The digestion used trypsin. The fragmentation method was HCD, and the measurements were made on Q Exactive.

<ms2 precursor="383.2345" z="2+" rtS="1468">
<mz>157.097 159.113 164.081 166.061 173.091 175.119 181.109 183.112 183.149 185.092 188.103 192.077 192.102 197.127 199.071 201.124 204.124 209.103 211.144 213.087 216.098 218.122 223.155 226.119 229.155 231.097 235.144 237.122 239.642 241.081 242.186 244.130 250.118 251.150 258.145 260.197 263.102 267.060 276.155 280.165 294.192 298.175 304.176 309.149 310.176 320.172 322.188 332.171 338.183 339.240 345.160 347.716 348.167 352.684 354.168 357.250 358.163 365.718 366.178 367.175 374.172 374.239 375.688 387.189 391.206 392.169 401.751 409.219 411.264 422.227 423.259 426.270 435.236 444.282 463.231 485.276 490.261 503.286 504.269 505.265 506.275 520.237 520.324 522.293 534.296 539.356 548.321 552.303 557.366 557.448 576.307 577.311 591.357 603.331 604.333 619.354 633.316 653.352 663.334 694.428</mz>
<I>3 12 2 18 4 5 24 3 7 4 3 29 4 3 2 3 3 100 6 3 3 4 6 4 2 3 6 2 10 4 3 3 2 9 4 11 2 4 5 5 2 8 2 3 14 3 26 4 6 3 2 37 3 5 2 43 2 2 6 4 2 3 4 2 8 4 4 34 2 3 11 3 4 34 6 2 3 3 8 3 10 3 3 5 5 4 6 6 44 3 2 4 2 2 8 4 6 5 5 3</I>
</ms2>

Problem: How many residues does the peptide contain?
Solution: Residues: 7.

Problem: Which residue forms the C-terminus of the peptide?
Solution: Lysine, written K.

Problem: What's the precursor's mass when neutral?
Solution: In daltons, 764.454, from (m/z − 1.00728) × 2.

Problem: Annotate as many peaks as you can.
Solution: 260.197 = y2+; 357.250 = y3+; 444.282 = y4+; 557.366 = y5+; 694.428 = y6+; 347.716 = y6++; 209.103 = b2+; 322.188 = b3+; 409.219 = b4+; 506.275 = b5+; 619.354 = b6+; 242.186 = y2-H2O+; 339.240 = y3-H2O+; 426.270 = y4-H2O+; 539.356 = y5-H2O+; 304.176 = b3-H2O+; 391.206 = b4-H2O+; 181.109 = a2+; 294.192 = a3+; 157.097 = internal SP-CO; 183.112 = internal IS-H2O; 183.149 = internal PL-CO; 185.092 = internal SP; 201.124 = internal IS; 211.144 = internal PL; 223.155 = internal HI-CO; 251.150 = internal HI; 280.165 = internal ISP-H2O; 298.175 = internal ISP; 320.172 = internal HIS-H2O; 338.183 = internal HIS; 411.264 = internal ISPL; 435.236 = internal HISP

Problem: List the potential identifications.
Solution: AHISPLK
Chance of being right: 0.99

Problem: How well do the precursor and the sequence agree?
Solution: Calc. m/z 383.2345, error 0.0 ppm.

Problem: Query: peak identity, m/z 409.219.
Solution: m/z 409.219 = b4+; the first 4 residues (AHIS), charge 1+.